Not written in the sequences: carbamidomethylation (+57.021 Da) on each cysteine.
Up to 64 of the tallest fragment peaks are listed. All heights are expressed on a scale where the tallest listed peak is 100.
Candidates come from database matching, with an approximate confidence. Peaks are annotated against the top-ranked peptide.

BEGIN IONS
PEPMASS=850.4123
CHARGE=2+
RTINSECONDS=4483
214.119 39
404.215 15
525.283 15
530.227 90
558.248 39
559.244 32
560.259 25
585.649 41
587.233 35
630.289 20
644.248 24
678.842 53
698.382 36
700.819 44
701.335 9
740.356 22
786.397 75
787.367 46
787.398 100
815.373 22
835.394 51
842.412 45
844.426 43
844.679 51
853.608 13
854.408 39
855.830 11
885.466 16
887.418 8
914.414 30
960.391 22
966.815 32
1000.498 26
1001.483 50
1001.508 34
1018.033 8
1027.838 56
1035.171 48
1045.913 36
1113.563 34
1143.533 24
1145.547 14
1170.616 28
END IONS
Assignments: y4 = 404.22; y8 = 786.40; y9 = 885.47; y10 = 1000.50; y11 = 1113.56; y12 = 1170.62; y13++ = 678.84; b4 = 530.23; b7 = 815.37; b8 = 914.41; a7 = 787.37
Match: DLDWGIDVPVEGAEGK (0.90)
Molecular formula: C75H114N18O27; Calculated mass: 1698.8101 Da; Error: -0.0 ppm; Explained intensity: 29%; Bond coverage: 7 of 15; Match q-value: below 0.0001; Source protein: Methionine--tRNA ligase (metG, A5FLM7); Measured neutral mass: 1698.810 Da; Order taken from the database: D1-D3, P9-G12, A13-K16

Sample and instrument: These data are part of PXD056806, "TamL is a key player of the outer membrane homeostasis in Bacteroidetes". Sample organism: Flavobacterium johnsoniae. Conditions of this sample: medium: CYE medium. The protease used was trypsin. Instrument = timsTOF Pro.